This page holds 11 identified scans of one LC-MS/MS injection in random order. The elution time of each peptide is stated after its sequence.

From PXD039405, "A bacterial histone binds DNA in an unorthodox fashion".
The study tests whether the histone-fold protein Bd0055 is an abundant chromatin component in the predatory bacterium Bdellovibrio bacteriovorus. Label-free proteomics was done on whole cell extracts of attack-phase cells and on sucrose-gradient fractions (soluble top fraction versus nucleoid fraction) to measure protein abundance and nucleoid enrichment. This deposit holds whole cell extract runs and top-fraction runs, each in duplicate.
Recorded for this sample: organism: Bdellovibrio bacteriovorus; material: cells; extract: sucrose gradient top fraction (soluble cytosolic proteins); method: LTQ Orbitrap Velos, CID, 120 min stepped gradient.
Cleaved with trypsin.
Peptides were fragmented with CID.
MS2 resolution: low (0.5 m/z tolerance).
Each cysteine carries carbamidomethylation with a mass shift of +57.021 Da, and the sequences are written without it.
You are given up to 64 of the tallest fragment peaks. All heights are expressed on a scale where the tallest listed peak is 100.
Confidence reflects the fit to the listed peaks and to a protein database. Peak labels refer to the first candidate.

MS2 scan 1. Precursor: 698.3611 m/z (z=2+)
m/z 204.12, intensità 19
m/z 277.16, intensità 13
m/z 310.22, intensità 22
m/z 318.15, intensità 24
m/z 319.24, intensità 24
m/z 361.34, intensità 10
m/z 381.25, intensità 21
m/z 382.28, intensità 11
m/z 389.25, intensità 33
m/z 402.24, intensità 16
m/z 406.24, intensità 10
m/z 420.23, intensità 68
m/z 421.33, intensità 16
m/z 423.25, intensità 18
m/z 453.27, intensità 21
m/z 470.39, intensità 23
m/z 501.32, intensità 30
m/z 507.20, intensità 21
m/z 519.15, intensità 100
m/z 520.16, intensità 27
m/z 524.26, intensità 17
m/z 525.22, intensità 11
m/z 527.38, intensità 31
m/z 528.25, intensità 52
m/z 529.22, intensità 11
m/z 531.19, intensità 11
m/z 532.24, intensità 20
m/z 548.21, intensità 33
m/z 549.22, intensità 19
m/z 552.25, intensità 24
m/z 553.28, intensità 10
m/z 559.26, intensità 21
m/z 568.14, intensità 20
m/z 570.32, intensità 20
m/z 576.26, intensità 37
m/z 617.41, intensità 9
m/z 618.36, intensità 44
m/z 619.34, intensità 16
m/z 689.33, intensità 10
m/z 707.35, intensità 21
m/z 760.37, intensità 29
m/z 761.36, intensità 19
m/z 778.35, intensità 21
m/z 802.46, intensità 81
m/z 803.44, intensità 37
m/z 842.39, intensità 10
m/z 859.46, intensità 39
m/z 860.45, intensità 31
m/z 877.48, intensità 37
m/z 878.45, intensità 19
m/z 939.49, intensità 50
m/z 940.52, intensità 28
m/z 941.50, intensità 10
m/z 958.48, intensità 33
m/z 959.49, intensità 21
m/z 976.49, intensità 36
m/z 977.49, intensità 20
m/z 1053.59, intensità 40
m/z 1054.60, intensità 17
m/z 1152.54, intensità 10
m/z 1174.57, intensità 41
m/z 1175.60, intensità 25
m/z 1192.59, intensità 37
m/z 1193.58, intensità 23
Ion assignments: y2 (204.12); y4 (420.23); y5 (519.15); y6 (618.36); y8 (802.46); y9 (939.49); y9++ (470.39); y10 (1053.59); y10++ (527.38); y11 (1152.54); b6 (707.35); b7 (778.35); b8 (877.48); b9 (976.49); b11 (1192.59); b5-H2O (576.26); b7-H2O (760.37); b8-H2O (859.46); b9-H2O (958.48); b11-H2O (1174.57); y4 13C (421.33); y5 13C (520.16); y6 13C (619.34); y8 13C (803.44); b8 13C (878.45); y9 13C (940.52); b9 13C (977.49); y10 13C (1054.60); b11 13C (1193.58)
Likeliest peptide: ENVNHLAVVTDGK
Estimated confidence: very likely, 90%
tR = 54.3 min

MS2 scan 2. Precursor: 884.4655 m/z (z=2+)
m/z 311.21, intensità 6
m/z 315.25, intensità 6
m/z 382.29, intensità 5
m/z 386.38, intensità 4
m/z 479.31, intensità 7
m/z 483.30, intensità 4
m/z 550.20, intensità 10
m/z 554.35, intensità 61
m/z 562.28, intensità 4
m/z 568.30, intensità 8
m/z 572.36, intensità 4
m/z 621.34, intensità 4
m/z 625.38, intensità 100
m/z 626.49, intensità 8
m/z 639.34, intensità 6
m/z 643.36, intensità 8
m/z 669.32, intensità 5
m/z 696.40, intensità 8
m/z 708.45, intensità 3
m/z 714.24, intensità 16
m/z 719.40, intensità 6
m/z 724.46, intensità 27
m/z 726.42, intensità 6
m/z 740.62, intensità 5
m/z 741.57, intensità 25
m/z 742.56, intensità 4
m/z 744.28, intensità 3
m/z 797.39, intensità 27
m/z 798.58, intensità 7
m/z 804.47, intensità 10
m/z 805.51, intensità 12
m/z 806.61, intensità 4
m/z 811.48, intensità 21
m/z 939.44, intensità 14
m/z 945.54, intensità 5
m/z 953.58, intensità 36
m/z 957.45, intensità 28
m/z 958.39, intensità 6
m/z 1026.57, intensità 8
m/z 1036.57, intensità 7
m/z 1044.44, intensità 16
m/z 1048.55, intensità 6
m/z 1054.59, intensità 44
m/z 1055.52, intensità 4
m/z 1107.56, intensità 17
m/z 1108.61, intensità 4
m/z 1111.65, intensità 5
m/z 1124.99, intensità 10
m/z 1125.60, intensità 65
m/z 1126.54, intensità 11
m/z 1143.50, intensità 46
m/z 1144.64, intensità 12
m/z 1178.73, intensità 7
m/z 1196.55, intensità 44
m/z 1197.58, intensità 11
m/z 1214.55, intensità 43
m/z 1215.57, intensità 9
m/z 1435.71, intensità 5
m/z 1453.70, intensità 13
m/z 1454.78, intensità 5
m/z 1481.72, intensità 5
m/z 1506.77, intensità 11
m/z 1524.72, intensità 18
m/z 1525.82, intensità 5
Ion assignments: y3 (315.25); y4 (386.38); y6 (554.35); y7 (625.38); y8 (724.46); y9 (811.48); y11 (953.58); y12 (1054.59); y13 (1125.60); y14 (1196.55); b6 (572.36); b7 (643.36); b8 (714.24); b11 (957.45); b12 (1044.44); b13 (1143.50); b14 (1214.55); b17 (1453.70); b18 (1524.72); y12-H2O (1036.57); y13-H2O (1107.56); y14-H2O (1178.73); y18-H2O++ (804.47); b8-H2O (696.40); b9-H2O (797.39); b11-H2O (939.44); b12-H2O (1026.57); b17-H2O (1435.71); b18-H2O (1506.77); y7 13C (626.49); b9-H2O 13C (798.58); b11 13C (958.39); y12 13C (1055.52); b13 13C (1144.64); b14 13C (1215.57); b17 13C (1454.78); b18 13C (1525.82)
Likeliest peptide: AAAETQAATAASVAPAAAPK
Estimated confidence: near certain, 99%
tR = 67.9 min

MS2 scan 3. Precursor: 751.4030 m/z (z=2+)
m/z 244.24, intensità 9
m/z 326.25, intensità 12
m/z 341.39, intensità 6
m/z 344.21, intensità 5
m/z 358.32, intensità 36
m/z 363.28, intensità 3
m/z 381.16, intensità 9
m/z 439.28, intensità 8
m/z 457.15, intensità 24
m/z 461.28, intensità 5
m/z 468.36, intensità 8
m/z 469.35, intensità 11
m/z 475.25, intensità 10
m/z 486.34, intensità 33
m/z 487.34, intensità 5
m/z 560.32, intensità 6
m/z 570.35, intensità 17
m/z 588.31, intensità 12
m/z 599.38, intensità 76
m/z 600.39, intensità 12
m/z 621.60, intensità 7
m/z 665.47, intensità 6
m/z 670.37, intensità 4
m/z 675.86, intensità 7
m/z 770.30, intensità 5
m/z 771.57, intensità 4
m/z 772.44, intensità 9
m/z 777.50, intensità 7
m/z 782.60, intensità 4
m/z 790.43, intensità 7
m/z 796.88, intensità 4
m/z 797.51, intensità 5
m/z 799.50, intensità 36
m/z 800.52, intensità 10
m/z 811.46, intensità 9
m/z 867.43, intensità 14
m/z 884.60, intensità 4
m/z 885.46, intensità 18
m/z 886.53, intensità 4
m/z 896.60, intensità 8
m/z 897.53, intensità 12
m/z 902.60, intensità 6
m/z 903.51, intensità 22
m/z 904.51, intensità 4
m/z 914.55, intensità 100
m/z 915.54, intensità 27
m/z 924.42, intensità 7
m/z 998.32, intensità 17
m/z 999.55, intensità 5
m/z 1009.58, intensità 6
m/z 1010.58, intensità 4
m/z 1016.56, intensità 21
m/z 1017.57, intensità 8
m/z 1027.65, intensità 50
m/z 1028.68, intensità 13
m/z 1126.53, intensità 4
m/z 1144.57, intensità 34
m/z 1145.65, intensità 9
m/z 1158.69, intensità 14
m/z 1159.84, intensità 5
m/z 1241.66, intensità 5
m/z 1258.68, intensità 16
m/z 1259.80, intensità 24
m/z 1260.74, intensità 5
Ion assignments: y2 (244.24); y3 (358.32); y4 (486.34); y5 (599.38); y7 (799.50); y8 (914.55); y9 (1027.65); y10 (1158.69); y11 (1259.80); b3 (344.21); b4 (475.25); b5 (588.31); b7 (790.43); b8 (903.51); b9 (1016.56); b10 (1144.57); b11 (1258.68); y4-H2O (468.36); y4-NH3 (469.35); y8-H2O (896.60); y8-NH3 (897.53); y9-H2O (1009.58); b3-H2O (326.25); b5-H2O (570.35); b7-H2O (772.44); b8-H2O (885.46); a5 (560.32); y4 13C (487.34); y5 13C (600.39); y7 13C (800.52); b8-H2O 13C (886.53); b8 13C (904.51); y8 13C (915.54); b9 13C (1017.57); y9 13C (1028.68); b10 13C (1145.65); y10 13C (1159.84); y11 13C (1260.74)
Likeliest peptide: EITMLDSLLQNPK
Estimated confidence: near certain, 99%
tR = 124.1 min

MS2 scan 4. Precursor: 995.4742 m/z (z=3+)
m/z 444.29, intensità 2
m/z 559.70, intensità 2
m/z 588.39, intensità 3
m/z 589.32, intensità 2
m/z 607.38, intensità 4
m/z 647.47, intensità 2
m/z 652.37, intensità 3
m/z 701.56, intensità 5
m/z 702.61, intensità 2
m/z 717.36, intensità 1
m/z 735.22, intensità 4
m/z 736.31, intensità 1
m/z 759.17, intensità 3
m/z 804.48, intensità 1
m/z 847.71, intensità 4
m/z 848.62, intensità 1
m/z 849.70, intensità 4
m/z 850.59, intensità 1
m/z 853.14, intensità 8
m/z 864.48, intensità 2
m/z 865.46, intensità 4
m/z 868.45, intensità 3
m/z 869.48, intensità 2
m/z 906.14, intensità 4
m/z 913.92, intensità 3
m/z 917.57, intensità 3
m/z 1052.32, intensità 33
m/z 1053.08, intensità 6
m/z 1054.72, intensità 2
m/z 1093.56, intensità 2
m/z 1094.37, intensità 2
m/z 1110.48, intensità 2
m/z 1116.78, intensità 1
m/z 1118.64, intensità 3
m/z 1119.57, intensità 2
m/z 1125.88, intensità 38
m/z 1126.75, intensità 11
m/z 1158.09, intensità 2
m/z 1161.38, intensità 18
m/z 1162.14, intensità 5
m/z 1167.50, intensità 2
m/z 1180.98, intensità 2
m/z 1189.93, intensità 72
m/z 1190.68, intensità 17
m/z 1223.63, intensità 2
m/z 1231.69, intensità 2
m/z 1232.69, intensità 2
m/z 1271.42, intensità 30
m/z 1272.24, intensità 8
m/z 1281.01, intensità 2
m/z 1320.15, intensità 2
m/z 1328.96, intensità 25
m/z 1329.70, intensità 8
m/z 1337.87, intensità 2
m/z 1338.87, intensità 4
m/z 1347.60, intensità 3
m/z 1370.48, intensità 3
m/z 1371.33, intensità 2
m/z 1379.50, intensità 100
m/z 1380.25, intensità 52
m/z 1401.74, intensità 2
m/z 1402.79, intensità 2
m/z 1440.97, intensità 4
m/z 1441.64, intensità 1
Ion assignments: y5 (652.37); y9 (1118.64); y13++ (759.17); y15++ (853.14); y19++ (1052.32); y20++ (1125.88); y21++ (1161.38); y22++ (1189.93); y23++ (1271.42); y24++ (1328.96); y25++ (1379.50); b5 (607.38); b10 (1110.48); b11 (1223.63); b8-NH3 (865.46); b22-H2O++ (1158.09); y9 13C (1119.57)
Likeliest peptide: NITDYGAFIDLGGMDGLLHITDM(ox)SWGR
Estimated confidence: near certain, 99%
tR = 138.9 min

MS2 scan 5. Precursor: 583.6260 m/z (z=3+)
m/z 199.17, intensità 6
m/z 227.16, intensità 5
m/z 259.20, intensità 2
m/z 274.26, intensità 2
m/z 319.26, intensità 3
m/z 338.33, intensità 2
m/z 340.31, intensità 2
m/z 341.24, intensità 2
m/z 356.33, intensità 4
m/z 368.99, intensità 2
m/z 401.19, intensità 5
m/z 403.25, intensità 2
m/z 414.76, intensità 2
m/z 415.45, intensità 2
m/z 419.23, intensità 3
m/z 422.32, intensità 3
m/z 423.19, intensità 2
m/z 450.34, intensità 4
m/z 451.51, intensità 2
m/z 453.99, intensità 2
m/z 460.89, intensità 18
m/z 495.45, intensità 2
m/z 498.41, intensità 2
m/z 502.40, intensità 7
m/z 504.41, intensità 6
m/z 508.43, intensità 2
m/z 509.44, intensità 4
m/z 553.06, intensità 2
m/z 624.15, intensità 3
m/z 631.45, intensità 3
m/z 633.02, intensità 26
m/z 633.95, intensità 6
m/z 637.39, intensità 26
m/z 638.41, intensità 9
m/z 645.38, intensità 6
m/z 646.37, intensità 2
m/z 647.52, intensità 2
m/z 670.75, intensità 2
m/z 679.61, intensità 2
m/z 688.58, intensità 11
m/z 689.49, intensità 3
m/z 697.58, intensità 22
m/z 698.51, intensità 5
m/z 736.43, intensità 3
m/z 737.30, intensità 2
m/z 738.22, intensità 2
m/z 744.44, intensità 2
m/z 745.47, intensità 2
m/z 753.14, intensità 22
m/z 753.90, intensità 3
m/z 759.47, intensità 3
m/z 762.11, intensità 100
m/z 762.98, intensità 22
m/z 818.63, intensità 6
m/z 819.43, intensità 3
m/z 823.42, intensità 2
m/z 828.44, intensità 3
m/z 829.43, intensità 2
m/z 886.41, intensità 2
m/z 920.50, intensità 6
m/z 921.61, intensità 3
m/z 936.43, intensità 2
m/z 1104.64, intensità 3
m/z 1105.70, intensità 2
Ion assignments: y2 (274.26); y3 (403.25); y5 (637.39); y5++ (319.26); y6 (736.43); y8 (920.50); y8++ (460.89); y9++ (504.41); y10 (1104.64); y11++ (633.02); y12++ (697.58); y13++ (762.11); y14++ (818.63); b2 (227.16); b3 (356.33); b5 (645.38); y12-H2O++ (688.58); y13-H2O++ (753.14); a2 (199.17); y5 13C (638.41); b5 13C (646.37); y8 13C (921.61); y10 13C (1105.70)
Likeliest peptide: IIEECPSPSVPHEVR
Estimated confidence: near certain, 99%
tR = 68.0 min

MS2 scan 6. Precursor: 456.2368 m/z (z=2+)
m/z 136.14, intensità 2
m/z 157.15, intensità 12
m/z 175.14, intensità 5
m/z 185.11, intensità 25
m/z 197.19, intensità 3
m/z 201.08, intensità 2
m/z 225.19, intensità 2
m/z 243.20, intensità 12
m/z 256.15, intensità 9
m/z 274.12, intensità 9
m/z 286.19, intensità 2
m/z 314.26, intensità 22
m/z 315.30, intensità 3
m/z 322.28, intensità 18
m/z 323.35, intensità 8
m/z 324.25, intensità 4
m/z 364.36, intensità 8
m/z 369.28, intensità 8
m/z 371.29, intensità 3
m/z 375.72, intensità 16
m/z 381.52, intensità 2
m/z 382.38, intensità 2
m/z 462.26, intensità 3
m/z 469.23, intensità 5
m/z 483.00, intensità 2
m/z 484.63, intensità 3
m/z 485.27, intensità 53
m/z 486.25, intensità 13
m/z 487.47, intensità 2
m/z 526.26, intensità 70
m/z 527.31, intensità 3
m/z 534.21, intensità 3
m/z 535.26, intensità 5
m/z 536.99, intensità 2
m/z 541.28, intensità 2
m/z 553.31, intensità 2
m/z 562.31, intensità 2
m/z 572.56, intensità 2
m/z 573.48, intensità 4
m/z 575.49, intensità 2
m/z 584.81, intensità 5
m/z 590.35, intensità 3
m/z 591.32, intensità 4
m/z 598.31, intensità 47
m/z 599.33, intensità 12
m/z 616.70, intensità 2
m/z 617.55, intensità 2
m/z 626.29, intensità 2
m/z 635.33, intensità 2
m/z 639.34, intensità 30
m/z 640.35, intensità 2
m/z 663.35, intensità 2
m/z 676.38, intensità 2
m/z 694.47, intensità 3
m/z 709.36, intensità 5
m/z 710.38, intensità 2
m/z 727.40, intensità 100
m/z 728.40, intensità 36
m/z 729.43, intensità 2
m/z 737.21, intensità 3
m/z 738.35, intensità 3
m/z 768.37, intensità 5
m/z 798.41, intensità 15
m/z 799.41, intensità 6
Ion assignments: y1 (175.14); y2 (322.28); y3 (485.27); y4 (598.31); y5 (727.40); y6 (798.41); b2 (185.11); b3 (314.26); b5 (590.35); a2 or y1-H2O (157.15); Y immonium (136.14); y3 13C (486.25); y4 13C (599.33); y5 13C (728.40); y6 13C (799.41)
Likeliest peptide: LAELYM(ox)R
Estimated confidence: near certain, 99%
tR = 59.4 min

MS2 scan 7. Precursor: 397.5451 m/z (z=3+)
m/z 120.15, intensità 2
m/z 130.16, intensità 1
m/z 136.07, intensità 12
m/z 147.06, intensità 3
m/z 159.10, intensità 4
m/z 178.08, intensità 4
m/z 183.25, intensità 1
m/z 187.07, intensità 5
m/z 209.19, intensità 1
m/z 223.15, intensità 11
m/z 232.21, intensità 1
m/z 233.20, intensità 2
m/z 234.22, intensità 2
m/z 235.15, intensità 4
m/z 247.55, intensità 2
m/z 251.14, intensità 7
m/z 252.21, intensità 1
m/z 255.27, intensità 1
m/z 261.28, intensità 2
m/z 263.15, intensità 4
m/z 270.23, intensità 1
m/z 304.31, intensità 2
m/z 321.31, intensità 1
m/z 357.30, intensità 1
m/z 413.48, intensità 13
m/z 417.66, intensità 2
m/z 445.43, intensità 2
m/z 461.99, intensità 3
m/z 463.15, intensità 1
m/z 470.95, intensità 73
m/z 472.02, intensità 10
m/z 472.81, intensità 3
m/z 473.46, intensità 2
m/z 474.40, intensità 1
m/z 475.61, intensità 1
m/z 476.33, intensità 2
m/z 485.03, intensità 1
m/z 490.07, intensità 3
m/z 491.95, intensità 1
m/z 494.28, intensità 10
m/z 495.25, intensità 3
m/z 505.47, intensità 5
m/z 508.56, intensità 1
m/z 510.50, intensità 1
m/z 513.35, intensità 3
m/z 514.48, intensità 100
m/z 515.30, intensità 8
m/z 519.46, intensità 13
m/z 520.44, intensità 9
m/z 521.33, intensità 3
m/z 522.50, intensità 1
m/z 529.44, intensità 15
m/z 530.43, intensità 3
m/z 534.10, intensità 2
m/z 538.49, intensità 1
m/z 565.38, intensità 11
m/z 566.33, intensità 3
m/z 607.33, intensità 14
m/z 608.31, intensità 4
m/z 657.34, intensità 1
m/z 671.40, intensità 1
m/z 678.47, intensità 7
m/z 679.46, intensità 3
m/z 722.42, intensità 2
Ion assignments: y1 (147.06); y4 (494.28); y5 (565.38); y6 (678.47); y7++ (413.48); y8++ (470.95); y9++ (514.48); b2 (251.14); b4 (513.35); b7++ (417.66); a2 (223.15); Y immonium (136.07); y5 13C (566.33); y6 13C (679.46)
Likeliest peptide: YSDFIAHPIK
Estimated confidence: near certain, 99%
tR = 67.9 min

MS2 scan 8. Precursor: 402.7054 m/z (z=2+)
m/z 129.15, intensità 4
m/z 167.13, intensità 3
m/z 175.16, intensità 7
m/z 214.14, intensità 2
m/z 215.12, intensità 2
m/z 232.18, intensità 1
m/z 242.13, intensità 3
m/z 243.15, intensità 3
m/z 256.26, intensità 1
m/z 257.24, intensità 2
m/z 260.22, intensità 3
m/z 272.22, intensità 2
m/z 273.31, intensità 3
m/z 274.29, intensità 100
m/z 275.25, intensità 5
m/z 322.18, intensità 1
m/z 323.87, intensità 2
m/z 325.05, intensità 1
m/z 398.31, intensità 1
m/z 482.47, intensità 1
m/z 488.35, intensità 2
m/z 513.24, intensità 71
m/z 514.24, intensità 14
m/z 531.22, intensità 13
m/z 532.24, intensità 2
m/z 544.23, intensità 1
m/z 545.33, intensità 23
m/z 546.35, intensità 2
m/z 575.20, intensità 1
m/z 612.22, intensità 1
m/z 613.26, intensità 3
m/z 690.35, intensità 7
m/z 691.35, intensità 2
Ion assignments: y1 (175.16); y2 (274.29); y5 (545.33); y5++ (273.31); b2 (260.22); b5 (531.22); b2-H2O (242.13); b2-NH3 (243.15); b5-H2O (513.24); b6-NH3 (613.26); b5 13C (532.24); y5 13C (546.35)
Likeliest peptide: QMGVDVR
Estimated confidence: near certain, 98%
tR = 46.1 min

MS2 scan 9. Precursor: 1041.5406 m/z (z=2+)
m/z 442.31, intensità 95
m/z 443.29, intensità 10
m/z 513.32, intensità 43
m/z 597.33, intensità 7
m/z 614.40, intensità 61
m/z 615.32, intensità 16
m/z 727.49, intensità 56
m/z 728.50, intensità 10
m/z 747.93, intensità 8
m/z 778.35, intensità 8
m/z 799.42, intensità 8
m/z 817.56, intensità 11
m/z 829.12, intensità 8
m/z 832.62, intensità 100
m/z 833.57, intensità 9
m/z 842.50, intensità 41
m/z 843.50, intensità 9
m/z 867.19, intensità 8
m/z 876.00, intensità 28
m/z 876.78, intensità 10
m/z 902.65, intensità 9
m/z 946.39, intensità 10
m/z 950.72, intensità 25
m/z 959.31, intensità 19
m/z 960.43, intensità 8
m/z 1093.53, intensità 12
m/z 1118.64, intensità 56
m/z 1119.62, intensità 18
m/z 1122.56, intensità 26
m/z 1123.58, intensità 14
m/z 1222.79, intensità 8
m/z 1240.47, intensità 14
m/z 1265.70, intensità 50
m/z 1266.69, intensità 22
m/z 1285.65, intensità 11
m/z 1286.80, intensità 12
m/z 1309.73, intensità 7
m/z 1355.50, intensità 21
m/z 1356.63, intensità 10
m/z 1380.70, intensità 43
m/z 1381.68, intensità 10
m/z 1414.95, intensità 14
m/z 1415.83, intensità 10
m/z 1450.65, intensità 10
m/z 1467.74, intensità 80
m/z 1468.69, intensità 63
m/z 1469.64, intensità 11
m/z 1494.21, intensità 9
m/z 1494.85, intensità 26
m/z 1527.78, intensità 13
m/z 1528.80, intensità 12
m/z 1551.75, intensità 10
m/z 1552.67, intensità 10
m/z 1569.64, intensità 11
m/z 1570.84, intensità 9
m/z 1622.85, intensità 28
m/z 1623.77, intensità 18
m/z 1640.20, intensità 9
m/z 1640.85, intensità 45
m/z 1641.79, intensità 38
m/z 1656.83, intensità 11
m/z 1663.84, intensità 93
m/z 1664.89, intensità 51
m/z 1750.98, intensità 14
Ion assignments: y4 (442.31); y5 (513.32); y6 (614.40); y7 (727.49); y8 (842.50); y10 (1118.64); y11 (1265.70); y12 (1380.70); y13 (1467.74); y15 (1663.84); y15++ (832.62); y16 (1750.98); y16++ (876.00); b8 (817.56); b10 (1093.53); b11 (1240.47); b12 (1355.50); b14 (1569.64); b15 (1640.85); y17-H2O++ (902.65); b8-H2O (799.42); b14-H2O (1551.75); b15-H2O (1622.85); b13-H2O or y13-NH3 (1450.65); y4 13C (443.29); y7 13C (728.50); y8 13C (843.50); y10 13C (1119.62); y11 13C (1266.69); b12 13C (1356.63); y12 13C (1381.68); b14-H2O 13C (1552.67); b15-H2O 13C (1623.77); b15 13C (1641.79); y15 13C (1664.89)
Likeliest peptide: IFASPVSDFEFDITAPGIR
Estimated confidence: very likely, 90%
tR = 131.7 min

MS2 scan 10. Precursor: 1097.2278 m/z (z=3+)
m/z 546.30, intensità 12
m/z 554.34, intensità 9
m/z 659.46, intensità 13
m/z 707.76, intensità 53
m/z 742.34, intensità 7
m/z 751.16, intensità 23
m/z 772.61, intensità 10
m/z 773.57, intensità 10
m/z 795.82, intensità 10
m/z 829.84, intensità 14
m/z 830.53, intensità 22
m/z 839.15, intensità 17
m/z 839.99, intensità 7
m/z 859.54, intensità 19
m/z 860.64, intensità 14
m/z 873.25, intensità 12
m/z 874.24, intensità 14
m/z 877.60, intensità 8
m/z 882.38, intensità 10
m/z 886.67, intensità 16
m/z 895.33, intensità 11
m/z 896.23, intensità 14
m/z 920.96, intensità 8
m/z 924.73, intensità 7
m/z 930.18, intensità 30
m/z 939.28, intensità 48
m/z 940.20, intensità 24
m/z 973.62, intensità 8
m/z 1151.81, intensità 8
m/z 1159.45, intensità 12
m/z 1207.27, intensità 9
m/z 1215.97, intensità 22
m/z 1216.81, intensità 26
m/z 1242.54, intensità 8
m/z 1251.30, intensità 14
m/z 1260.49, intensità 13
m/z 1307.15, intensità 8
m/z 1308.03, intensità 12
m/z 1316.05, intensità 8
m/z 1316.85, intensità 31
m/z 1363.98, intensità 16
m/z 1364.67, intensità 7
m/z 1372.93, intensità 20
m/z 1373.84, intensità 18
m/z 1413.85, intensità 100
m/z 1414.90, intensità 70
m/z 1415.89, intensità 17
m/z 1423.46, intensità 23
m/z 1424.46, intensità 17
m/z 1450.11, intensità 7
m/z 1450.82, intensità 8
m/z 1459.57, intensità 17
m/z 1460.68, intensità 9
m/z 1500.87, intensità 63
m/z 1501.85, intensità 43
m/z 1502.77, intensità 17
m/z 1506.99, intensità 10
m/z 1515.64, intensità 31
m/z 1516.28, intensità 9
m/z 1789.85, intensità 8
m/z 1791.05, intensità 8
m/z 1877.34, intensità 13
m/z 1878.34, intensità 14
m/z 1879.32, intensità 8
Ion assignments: y5 (546.30); y6 (659.46); y7 (772.61); y8 (859.54); y12 (1316.85); y13 (1413.85); y13++ (707.76); y14 (1500.87); y14++ (751.16); b11 (1260.49); b15++ (839.15); b16 (1789.85); b16++ (895.33); b17++ (939.28); b21++ (1159.45); b24++ (1316.05); b25++ (1372.93); b26++ (1423.46); b11-H2O (1242.54); b15-H2O++ (829.84); b16-H2O++ (886.67); b17-H2O++ (930.18); b22-H2O++ (1207.27); b24-H2O++ (1307.15); y28++ or b28++ (1515.64); y13 13C (1414.90); y14 13C (1501.85); b16 13C (1791.05)
Likeliest peptide: LM(ox)FELTDAVSHAEESLSPTDQLSLLTALNK
Estimated confidence: near certain, 99%
tR = 135.1 min

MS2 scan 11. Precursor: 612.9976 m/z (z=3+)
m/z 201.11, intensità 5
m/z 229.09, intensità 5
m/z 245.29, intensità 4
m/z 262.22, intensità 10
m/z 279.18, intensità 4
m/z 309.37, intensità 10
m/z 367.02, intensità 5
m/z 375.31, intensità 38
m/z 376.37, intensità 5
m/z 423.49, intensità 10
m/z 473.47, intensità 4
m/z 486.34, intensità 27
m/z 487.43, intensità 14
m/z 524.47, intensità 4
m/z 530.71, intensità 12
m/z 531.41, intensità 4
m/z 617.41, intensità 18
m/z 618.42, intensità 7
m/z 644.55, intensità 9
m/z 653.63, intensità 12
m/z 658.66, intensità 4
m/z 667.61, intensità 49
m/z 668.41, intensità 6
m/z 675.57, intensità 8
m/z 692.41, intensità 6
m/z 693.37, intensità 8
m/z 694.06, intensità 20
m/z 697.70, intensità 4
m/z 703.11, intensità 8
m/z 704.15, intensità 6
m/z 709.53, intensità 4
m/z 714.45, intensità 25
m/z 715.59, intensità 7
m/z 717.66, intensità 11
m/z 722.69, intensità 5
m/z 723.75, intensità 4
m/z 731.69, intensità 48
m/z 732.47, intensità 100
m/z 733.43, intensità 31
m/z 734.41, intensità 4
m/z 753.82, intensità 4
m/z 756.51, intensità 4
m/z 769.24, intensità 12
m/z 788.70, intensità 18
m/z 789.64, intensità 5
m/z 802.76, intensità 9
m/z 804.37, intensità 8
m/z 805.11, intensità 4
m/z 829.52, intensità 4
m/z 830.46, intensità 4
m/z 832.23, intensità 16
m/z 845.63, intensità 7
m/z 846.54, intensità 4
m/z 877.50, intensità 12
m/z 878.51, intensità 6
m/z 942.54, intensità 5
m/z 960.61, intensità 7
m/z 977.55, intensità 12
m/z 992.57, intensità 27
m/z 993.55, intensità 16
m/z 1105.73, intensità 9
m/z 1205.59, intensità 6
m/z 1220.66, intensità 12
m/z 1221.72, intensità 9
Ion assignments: y2 (262.22); y3 (375.31); y5 (617.41); y5++ (309.37); y6 (732.47); y7 (845.63); y7++ (423.49); y8 (960.61); b4 (486.34); b6 (714.45); b7 (877.50); b8 (992.57); b9 (1105.73); b10 (1220.66); b11++ (667.61); b12++ (731.69); b13++ (788.70); b14++ (832.23); y8-H2O (942.54); y3 13C (376.37); y5 13C (618.42); b6 13C (715.59); y6 13C (733.43); y7 13C (846.54); b7 13C (878.51); b8 13C (993.55); b10 13C (1221.72)
Likeliest peptide: KPLFDLYDIDIEISR
Estimated confidence: near certain, 99%
tR = 126.1 min